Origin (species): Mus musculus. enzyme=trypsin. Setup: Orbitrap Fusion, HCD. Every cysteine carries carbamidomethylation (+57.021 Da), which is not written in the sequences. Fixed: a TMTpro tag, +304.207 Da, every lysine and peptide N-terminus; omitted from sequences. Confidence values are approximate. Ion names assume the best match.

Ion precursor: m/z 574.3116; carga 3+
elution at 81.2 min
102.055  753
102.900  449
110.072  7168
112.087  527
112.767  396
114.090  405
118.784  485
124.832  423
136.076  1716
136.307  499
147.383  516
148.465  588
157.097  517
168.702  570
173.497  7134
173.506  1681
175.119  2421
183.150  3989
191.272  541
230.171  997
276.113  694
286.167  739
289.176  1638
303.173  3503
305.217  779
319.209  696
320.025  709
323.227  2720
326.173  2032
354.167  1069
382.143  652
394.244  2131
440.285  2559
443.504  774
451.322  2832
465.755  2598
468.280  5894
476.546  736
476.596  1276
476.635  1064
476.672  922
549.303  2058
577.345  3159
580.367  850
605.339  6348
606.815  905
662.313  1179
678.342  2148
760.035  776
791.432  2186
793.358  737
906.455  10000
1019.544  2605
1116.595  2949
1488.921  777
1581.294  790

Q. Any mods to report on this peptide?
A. The answer is no.

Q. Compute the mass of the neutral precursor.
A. It is 1719.913 Da, since (m/z − 1.00728) × 3 gives that value.

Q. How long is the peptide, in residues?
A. 12 residues long.

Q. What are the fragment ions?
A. 175.119 (y1 +R), 549.303 (y5), 678.342 (y6 +E), 791.432 (y7 +I), 906.455 (y8 +D), 1019.544 (y9 +I), 1116.595 (y10 +P), 468.280 (b1 +Y), 605.339 (b2 +H), 303.173 (b2++), 465.755 (b5++ +PID), 440.285 (a1), 577.345 (a2), 326.173 (PID internal), 102.055 (imm. E), 110.072 (imm. H), 112.087 (imm. R-NH3), 136.076 (imm. Y), 305.217 (whole tag)

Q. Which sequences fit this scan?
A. YHPIDIETSVSR, near certain, 99%